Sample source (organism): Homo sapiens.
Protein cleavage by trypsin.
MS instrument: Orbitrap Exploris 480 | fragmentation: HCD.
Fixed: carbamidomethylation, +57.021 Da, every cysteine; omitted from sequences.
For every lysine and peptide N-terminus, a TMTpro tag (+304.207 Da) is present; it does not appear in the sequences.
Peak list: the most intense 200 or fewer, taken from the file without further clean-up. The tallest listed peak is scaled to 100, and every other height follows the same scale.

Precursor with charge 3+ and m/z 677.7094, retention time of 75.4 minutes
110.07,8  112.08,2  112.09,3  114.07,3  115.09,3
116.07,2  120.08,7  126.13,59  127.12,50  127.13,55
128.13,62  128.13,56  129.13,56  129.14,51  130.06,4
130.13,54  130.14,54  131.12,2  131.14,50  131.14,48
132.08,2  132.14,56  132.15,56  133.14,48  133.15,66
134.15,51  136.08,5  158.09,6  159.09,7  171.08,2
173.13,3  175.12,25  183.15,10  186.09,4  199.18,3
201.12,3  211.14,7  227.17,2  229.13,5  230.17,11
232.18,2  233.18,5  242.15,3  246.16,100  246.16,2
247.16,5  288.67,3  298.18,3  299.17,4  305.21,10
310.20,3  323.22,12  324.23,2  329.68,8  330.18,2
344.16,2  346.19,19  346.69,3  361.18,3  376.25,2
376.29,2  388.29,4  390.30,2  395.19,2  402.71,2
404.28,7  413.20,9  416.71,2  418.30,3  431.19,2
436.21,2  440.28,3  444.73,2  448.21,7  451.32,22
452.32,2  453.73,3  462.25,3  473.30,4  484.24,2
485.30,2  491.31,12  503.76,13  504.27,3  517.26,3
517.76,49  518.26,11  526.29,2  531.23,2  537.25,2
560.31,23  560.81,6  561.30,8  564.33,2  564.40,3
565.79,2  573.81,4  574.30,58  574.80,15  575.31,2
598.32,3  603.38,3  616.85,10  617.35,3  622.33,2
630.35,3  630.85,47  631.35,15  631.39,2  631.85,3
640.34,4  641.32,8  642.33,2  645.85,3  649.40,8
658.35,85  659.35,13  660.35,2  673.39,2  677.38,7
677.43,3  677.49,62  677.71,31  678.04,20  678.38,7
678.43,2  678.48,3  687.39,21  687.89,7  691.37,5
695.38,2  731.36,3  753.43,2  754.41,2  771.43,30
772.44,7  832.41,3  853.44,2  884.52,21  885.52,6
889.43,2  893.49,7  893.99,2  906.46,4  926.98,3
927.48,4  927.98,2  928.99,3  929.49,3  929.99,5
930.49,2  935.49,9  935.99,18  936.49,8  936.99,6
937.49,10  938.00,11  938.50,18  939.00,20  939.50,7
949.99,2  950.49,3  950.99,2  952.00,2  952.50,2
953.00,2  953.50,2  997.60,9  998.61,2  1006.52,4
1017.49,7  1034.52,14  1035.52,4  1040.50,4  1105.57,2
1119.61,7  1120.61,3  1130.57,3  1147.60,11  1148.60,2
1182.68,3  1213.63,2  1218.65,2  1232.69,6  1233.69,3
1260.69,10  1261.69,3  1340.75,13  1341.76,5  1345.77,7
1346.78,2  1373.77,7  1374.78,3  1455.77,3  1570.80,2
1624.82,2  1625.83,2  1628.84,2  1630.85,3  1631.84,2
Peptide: RDDGTGQLLLPLSDAR
Match confidence: 99%
Elemental formula: C80[13C]7H148N24[15N]2O29
Monoisotopic mass: 2030.1081 Da
Precursor error: -0.9 ppm
Matched intensity: 78%
Backbone bonds with an ion: 14 of 15
Protein match: Plectin (PLEC, Q15149)
Stretches of unproven order: G4-T5
Annotated peaks: 175.12 is y1 | 246.16 is y2 | 361.18 is y3 | 448.21 is y4 | 561.30 is y5 | 658.35 is y6 | 329.68 is y6^2 | 771.43 is y7 | 884.52 is y8 | 997.60 is y9 | 1182.68 is y11 | 1340.75 is y13 | 1455.77 is y14 | 1570.80 is y15 | 288.67 is b2^2 | 691.37 is b3 | 346.19 is b3^2 | 906.46 is b6 | 453.73 is b6^2 | 1034.52 is b7 | 517.76 is b7^2 | 1147.60 is b8 | 574.30 is b8^2 | 1260.69 is b9 | 630.85 is b9^2 | 1373.77 is b10 | 687.39 is b10^2 | 893.49 is b14^2 | 158.09 is y1-NH3 | 229.13 is y2-NH3 | 344.16 is y3-NH3 | 431.19 is y4-NH3 | 640.34 is y6-H2O | 641.32 is y6-NH3 | 753.43 is y7-H2O | 754.41 is y7-NH3 | 731.36 is b4-NH3 | 832.41 is b5-NH3 | 416.71 is b5-NH3^2 | 889.43 is b6-NH3 | 444.73 is b6-H2O^2 | 1017.49 is b7-NH3 | 1130.57 is b8-NH3 | 565.79 is b8-NH3^2 | 622.33 is b9-NH3^2 | 1006.52 is a7 | 1119.61 is a8 | 1232.69 is a9 | 1345.77 is a10 | 677.71 is p^3 | 173.13 is int(LS-CO) | 183.15 is int(LP-CO) | 186.09 is int(GQ) | 199.18 is int(LL-CO) | 201.12 is int(LS) | 211.14 is int(LP) | 227.17 is int(LL) | 242.15 is int(QL) | 298.18 is int(PLS) | 299.17 is int(GQL) | 324.23 is int(LLP) | 413.20 is int(PLSD) | 484.24 is int(PLSDA) | 112.09 is imm R-NH3 | 305.21 is intact tag | 126.13 is reporter | 127.12 is reporter | 127.13 is reporter | 128.13 is reporter | 128.13 is reporter | 129.13 is reporter | 129.14 is reporter | 130.13 is reporter | 130.14 is reporter | 131.14 is reporter | 131.14 is reporter | 132.14 is reporter | 132.15 is reporter | 133.14 is reporter | 133.15 is reporter | 134.15 is reporter | 247.16 is y2 iso1 | 330.18 is y6^2 iso1 | 346.69 is b3^2 iso1 | 518.26 is b7^2 iso1 | 574.80 is b8^2 iso1 | 575.31 is b8^2 iso2 | 631.35 is b9^2 iso1 | 631.85 is b9^2 iso2 | 642.33 is y6-NH3 iso1 | 659.35 is y6 iso1 | 660.35 is y6 iso2 | 678.04 is p^3 iso1 | 678.38 is p^3 iso2 | 687.89 is b10^2 iso1 | 772.44 is y7 iso1 | 885.52 is y8 iso1 | 893.99 is b14^2 iso1 | 998.61 is y9 iso1 | 1035.52 is b7 iso1 | 1120.61 is a8 iso1 | 1148.60 is b8 iso1 | 1233.69 is a9 iso1 | 1261.69 is b9 iso1 | 1341.76 is y13 iso1 | 1346.78 is a10 iso1 | 1374.78 is b10 iso1